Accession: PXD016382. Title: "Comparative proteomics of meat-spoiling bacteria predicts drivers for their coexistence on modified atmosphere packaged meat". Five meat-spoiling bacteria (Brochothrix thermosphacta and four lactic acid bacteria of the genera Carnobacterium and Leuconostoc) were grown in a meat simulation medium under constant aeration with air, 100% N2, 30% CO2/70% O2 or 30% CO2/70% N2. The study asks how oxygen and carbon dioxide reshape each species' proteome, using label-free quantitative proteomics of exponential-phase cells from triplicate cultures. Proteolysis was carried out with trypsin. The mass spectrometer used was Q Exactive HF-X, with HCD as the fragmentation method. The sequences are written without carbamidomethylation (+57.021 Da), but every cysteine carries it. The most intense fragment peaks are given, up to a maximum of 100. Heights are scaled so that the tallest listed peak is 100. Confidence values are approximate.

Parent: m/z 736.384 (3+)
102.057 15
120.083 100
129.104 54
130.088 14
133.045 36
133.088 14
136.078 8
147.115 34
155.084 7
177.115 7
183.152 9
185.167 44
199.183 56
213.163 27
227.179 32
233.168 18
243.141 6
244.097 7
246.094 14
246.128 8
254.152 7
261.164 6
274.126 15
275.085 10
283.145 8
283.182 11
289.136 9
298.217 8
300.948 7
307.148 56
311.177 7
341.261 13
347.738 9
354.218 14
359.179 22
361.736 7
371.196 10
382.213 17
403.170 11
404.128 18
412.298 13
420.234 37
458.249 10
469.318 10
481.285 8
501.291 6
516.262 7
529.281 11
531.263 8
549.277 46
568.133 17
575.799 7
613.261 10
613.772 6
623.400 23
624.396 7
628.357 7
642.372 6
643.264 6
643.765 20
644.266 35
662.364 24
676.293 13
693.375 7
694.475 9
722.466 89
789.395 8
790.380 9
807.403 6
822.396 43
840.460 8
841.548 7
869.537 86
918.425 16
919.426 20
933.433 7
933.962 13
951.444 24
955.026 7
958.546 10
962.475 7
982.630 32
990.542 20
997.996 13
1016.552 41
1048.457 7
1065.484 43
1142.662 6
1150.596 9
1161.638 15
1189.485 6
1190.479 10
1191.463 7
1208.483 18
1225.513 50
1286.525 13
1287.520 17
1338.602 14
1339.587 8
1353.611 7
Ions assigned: 147.115 -> y1 | 307.148 -> y2 | 420.234 -> y3 | 549.277 -> y4 | 662.364 -> y5 | 822.396 -> y6 | 951.444 -> y7 | 1065.484 -> y8 | 1225.513 -> y9 | 613.261 -> y9++ | 1338.602 -> y10 | 341.261 -> b3 | 412.298 -> b4 | 469.318 -> b5 | 623.400 -> b7 | 722.466 -> b8 | 361.736 -> b8++ | 869.537 -> b9 | 982.630 -> b10 | 1142.662 -> b11 | 693.375 -> b13++ | 129.104 -> y1-H2O | 130.088 -> y1-NH3 | 289.136 -> y2-H2O | 531.263 -> y4-H2O | 933.433 -> y7-H2O | 1048.457 -> y8-NH3 | 1208.483 -> y9-NH3 | 694.475 -> a8 | 155.084 -> int. GP | 185.167 -> int. IV-CO | 213.163 -> int. IV | 233.168 -> int. FI-CO | 244.097 -> int. NE | 254.152 -> int. PGV | 261.164 -> int. FI | 274.126 -> int. IC | 275.085 -> int. CN | 283.145 -> int. AGPG | 311.177 -> int. GPGV | 403.170 -> int. ECI | 404.128 -> int. CNE | 102.057 -> immonium E | 120.083 -> immonium F | 133.045 -> immonium C(cam)
Possible peptides:
- KIVAGPGVFICNECIELCK [99%]
Mods: only the fixed ones
Theoretical neutral mass: 2206.0949 Da
Cleavages seen: 15 of 18
Observed mass: 2206.130 Da
Order not fixed by the main ion series: K1-V3, P6-G7